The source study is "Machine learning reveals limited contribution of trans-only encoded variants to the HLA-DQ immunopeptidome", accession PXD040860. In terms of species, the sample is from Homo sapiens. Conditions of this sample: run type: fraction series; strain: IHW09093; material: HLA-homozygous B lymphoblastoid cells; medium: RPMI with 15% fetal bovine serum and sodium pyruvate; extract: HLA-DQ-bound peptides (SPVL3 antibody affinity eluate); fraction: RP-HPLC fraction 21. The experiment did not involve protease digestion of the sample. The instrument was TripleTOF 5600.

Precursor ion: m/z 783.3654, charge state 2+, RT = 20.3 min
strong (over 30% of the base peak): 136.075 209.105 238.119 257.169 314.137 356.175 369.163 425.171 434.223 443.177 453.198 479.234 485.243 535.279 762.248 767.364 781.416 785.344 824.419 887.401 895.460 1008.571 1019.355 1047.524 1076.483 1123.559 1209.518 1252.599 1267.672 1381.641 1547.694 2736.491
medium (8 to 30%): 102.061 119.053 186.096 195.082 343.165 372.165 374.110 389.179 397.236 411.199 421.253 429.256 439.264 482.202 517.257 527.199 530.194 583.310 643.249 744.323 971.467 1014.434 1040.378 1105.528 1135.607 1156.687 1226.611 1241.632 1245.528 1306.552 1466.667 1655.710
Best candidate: SPEEDLNFVTDTAK
Estimated probability: 90%
Formula: C67H104N16O27; Monoisotopic mass: 1564.7257 Da; Precursor mass error: -6.0 ppm; Intensity explained: 33%; Bond coverage: 8 of 13; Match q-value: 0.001; Protein: Nicastrin (NCSTN, Q92542); Observed mass: 1564.716 Da; Order taken from the database: S1-P2, F8-V9, D11-K14
Fragment assignments:
m/z 434.223: y4
m/z 535.279: y5
m/z 781.416: y7
m/z 895.460: y8
m/z 1008.571: y9
m/z 1123.559: y10
m/z 1252.599: y11
m/z 1381.641: y12
m/z 314.137: b3
m/z 443.177: b4
m/z 785.344: b7
m/z 517.257: y5-H2O
m/z 1105.528: y10-H2O
m/z 425.171: b4-H2O
m/z 1014.434: b9-NH3
m/z 343.165: int(DLN)